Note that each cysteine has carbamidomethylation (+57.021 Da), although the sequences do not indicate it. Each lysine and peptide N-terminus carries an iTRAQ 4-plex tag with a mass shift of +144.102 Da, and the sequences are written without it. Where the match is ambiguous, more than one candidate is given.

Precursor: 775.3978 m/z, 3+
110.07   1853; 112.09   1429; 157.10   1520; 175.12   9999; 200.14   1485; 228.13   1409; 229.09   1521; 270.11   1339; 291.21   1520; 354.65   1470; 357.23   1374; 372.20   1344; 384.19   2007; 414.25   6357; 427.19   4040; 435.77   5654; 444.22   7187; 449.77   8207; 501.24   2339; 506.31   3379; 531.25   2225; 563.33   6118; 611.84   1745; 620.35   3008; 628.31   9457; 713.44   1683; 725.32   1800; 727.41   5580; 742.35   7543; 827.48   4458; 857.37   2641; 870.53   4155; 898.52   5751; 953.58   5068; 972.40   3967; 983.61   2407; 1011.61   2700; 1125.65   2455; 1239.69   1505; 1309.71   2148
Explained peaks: y1 +R = 175.12, y4 +PGD = 444.22, y5 +S = 531.25, y6 +P = 628.31, y7 +N = 742.35, y8 +D = 857.37, y9 +D = 972.40, b5 = 713.44, b5++ = 357.23, b6 +N = 827.48, b6++ = 414.25, b7 +A = 898.52, b7++ = 449.77, b8 +L = 1011.61, b8++ = 506.31, b9 +N = 1125.65, b9++ = 563.33, b10 +N = 1239.69, b10++ = 620.35, y4-NH3 = 427.19, y7-NH3 = 725.32, b10-NH3++ = 611.84, a7 = 870.53, a8 = 983.61, internal-LN-CO = 200.14, internal-LN = 228.13, internal-NN = 229.09, internal-PGD = 270.11, imm. R-NH3 = 112.09
Sequences that fit:
1) LARVENALNNLDDNPSPGDR, 99%
Formula: C93[13C]3H158N31[15N]O35 | Calculated mass: 2323.1638 Da | Precursor mass error: +3.3 ppm | Explained intensity: 78% | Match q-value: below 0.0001 | Taxon: Mus musculus | Measured neutral mass: 2323.172 Da

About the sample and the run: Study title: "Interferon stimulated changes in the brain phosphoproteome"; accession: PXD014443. The biological source of the sample is Mus musculus. Sample conditions: material: primary astrocytes; extract: singly phosphorylated peptides; fraction: 2. The peptides result from digestion with trypsin. Measurements were performed with Q Exactive as the instrument.